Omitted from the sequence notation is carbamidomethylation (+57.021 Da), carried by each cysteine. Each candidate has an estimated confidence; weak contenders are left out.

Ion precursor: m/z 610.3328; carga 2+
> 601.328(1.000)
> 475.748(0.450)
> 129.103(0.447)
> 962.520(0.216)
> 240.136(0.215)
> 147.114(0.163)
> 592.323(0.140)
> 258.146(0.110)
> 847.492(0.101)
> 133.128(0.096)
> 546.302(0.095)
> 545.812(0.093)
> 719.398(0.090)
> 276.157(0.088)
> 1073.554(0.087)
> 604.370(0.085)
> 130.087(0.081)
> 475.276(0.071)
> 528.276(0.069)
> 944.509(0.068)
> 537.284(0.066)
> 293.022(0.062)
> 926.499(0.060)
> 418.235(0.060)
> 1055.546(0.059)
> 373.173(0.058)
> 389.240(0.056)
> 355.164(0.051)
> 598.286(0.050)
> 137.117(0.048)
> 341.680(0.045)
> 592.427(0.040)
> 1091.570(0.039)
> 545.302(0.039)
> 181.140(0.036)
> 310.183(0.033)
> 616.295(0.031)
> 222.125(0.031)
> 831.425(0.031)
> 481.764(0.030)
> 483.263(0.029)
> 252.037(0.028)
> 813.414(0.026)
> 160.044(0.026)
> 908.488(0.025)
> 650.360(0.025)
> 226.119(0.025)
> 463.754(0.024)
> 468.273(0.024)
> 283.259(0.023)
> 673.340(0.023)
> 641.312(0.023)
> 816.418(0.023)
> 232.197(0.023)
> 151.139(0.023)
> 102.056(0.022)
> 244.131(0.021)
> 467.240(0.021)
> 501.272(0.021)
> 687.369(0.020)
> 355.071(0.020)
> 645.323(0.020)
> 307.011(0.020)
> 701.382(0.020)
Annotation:
ion	m/z
y(1)	147.114
y(2)	276.157
y(3)	389.240
y(5)	604.370
y(6)	719.398
y(7)	847.492
y(8)	962.520
y(8)(2+)	481.764
y(9)(2+)	545.812
b(2)	258.146
b(3)	373.173
b(4)	501.272
b(5)	616.295
b(7)	831.425
b(8)	944.509
b(9)	1073.554
b(9)(2+)	537.284
y(1)-H2O	129.103
y(1)-NH3	130.087
y(6)-H2O	701.382
b(2)-H2O	240.136
b(3)-H2O	355.164
b(4)-H2O	483.263
b(5)-H2O	598.286
b(7)-H2O	813.414
b(8)-H2O	926.499
b(8)-H2O(2+)	463.754
b(9)-H2O	1055.546
b(9)-H2O(2+)	528.276
a(1)	102.056
precursor-H2O(2+)	601.328
int. KD	244.131
Rank 1: EKDKDSKLEK 0.99
Modifications: none
Theoretical neutral mass: 1218.6456 Da
Precursor mass error: +4.5 ppm
Bond coverage: 8 of 9
Source protein: Poly [ADP-ribose] polymerase 1 (PARP1, P09874)
Location: 227-236
Species: Homo sapiens
Neutral mass: 1218.651 Da

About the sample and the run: The sample was sourced from Homo sapiens. Sample details: extract: whole proteome; method: triplex SILAC (light/medium/heavy), basic reversed-phase fractionation, Q Exactive; silac mix: light DMSO, medium lenalidomide 1 uM, heavy lenalidomide 10 uM; fraction: A. Protease used: trypsin. Fragmentation: HCD.